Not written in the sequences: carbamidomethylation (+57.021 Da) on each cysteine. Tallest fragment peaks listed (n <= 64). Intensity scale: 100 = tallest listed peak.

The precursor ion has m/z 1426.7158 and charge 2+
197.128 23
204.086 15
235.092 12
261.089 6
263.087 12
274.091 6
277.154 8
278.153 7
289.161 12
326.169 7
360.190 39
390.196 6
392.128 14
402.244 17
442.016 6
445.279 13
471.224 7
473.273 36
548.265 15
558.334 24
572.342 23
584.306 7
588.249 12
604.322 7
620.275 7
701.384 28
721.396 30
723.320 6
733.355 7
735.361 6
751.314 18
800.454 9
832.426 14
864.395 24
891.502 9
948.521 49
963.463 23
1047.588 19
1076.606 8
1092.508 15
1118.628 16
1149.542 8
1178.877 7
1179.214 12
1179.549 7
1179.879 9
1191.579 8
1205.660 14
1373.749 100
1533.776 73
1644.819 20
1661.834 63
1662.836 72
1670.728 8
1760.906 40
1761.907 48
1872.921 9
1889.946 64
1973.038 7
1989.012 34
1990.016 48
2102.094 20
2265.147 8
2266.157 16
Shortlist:
* MMEPVYLVEVQCPASAVGGIYGVLNR - confident
Modified residues: only the fixed ones; Molecular formula: C126H202N32O37S3; Monoisotopic mass: 2851.4071 Da; Mass error: +3.5 ppm
Fragment annotation: 289.161 (y2+), 402.244 (y3+), 558.334 (y5+), 721.396 (y6+), 891.502 (y8+), 948.521 (y9+), 1047.588 (y10+), 1118.628 (y11+), 1205.660 (y12+), 1373.749 (y14+), 1533.776 (y15+), 1661.834 (y16+), 1760.906 (y17+), 1889.946 (y18+), 1989.012 (y19+), 2102.094 (y20+), 2265.147 (y21+), 263.087 (b2+), 392.128 (b3+), 588.249 (b5+), 751.314 (b6+), 864.395 (b7+), 963.463 (b8+), 1092.508 (b9+), 1191.579 (b10+), 1644.819 (y16-NH3+), 1872.921 (y18-NH3+), 235.092 (a2+), 723.320 (a6+), 197.128 (internal-PV), 261.089 (internal-ME), 277.154 (internal-YL), 326.169 (internal-EPV), 360.190 (internal-PVY), 473.273 (internal-PVYL), 572.342 (internal-PVYLV), 701.384 (internal-PVYLVE), 1662.836 (y16+ 13C), 1761.907 (y17+ 13C), 1990.016 (y19+ 13C), 2266.157 (y21+ 13C)

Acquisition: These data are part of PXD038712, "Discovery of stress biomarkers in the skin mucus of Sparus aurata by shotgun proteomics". The sample comes from Sparus aurata. Sample details: material: skin mucus; treatment: hypoxia. Protease used: trypsin. MS instrument: Q Exactive.